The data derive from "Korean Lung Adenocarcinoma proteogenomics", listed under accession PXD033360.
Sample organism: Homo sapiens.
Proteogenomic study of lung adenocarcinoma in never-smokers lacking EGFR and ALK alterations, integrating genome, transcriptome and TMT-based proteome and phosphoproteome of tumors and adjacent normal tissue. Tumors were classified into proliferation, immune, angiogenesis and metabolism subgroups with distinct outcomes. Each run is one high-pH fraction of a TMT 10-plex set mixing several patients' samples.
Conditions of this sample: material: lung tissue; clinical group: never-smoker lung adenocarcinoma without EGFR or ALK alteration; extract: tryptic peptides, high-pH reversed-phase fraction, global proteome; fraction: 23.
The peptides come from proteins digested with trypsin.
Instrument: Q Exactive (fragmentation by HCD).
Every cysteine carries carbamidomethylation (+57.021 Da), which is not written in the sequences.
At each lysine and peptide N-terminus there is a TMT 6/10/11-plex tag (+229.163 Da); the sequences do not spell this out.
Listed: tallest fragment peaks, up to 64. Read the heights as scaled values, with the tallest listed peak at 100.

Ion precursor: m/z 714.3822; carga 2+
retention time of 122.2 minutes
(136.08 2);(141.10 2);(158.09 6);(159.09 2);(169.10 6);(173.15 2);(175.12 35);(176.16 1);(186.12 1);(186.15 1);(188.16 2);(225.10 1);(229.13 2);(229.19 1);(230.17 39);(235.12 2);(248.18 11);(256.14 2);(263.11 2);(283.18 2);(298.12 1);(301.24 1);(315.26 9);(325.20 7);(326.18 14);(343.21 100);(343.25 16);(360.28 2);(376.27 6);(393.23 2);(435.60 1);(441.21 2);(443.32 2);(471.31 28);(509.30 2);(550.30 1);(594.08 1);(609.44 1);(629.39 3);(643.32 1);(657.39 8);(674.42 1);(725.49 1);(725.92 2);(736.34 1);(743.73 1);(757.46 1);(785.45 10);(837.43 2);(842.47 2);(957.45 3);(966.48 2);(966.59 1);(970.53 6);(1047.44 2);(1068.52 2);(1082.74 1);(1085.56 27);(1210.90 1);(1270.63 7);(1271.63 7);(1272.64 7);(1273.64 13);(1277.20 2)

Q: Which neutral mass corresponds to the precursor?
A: A neutral mass of 1426.750 Da follows from (m/z − 1.00728) × 2.

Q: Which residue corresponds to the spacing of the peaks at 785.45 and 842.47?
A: A difference of 57.02 is observed; it matches glycine (G), residue mass 57.02.

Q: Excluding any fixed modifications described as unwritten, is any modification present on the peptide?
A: Modifications to report: none.

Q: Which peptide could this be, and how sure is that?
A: LQWQGQDPAR (prob. 99%)

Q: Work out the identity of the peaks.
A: 141.10 internal PA-CO; 158.09 y1-NH3; 159.09 imm(W); 169.10 internal PA; 175.12 y1; 229.13 y2-NH3; 230.17 whole tag; 315.26 a1; 325.20 y3-H2O; 326.18 y3-NH3; 343.21 y3; 343.25 b1; 441.21 y4-NH3; 443.32 a2; 471.31 b2; 629.39 a3; 643.32 y6; 657.39 b3; 757.46 a4; 785.45 b4; 842.47 b5; 957.45 y8; 970.53 b6; 1068.52 b7-NH3; 1085.56 b7

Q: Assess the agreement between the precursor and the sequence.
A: Using the theoretical m/z of 714.3833, one obtains an error of -1.5 ppm.

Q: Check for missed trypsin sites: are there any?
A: No, none.

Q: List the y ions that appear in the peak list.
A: y1, y3, y6 and y8.

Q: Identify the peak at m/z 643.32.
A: You are looking at y6 at m/z 643.32, which corresponds to the last 6 residues (GQDPAR), charge 1+.